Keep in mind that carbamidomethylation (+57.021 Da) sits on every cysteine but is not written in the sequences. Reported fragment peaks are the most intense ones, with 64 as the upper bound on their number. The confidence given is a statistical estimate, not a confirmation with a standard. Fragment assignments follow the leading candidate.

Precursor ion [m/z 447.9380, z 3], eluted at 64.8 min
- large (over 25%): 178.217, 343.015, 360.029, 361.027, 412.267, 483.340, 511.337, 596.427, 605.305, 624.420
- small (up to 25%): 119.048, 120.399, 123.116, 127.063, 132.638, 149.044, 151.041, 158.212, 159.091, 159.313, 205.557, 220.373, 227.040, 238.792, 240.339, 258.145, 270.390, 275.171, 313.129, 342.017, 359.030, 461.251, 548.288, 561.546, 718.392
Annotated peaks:
159.091,W immonium
258.145,y2-NH3
275.171,y2
412.267,b4
461.251,y3
483.340,a5
511.337,b5
548.288,y4
596.427,a6
605.305,y5
624.420,b6
718.392,y6
Putative peptide: RVVGVLLGSWQK [very strong]
Mods: none
Molecular formula: C62H104N18O15
Monoisotopic mass: 1340.7929 Da
Precursor error: -0.5 ppm
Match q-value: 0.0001
Protein's organism: Homo sapiens
Order not fixed by the main ion series: R1-G4, Q11-K12

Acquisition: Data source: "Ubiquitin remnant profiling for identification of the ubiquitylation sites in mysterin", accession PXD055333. Species of origin: Homo sapiens. Experimental condition: strain: HEK293T; material: cells; genotype: mysterin RING finger and RZ finger mutant (H4014N/H4509A) overexpression; extract: K-ε-GG ubiquitin remnant peptide enrichment. Digestion: trypsin. The spectra come from Orbitrap Fusion Lumos, and fragmentation was by HCD.